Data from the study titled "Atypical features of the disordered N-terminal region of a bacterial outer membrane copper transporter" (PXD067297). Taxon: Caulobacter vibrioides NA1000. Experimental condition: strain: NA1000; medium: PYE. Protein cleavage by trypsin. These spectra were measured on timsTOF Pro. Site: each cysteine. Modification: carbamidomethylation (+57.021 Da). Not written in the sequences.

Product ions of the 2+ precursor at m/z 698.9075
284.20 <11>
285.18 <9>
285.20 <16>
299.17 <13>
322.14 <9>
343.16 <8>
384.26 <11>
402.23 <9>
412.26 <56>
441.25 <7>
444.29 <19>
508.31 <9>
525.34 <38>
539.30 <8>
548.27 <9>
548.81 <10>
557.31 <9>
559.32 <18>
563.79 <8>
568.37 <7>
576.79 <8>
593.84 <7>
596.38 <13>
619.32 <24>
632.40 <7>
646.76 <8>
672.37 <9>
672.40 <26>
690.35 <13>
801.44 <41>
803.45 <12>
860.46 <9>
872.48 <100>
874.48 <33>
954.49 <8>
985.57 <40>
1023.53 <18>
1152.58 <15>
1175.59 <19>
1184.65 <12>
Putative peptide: IVAQIAEIDGLVR
Assignment confidence: 0.99
Matched intensity: 57% | Bond coverage: 8 of 12 | From protein: Methyl-accepting chemotaxis protein (CCNA_02940, A0A0H3CDH7) | Species: Caulobacter vibrioides
Annotation: 284.20 is b3+ | 384.26 is a4+ | 412.26 is b4+ | 444.29 is y4+ | 508.31 is b5-NH3+ | 525.34 is b5+ | 557.31 is y10++ | 559.32 is y5+ | 596.38 is b6+ | 672.40 is y6+ | 801.44 is y7+ | 872.48 is y8+ | 985.57 is y9+ | 1184.65 is y11+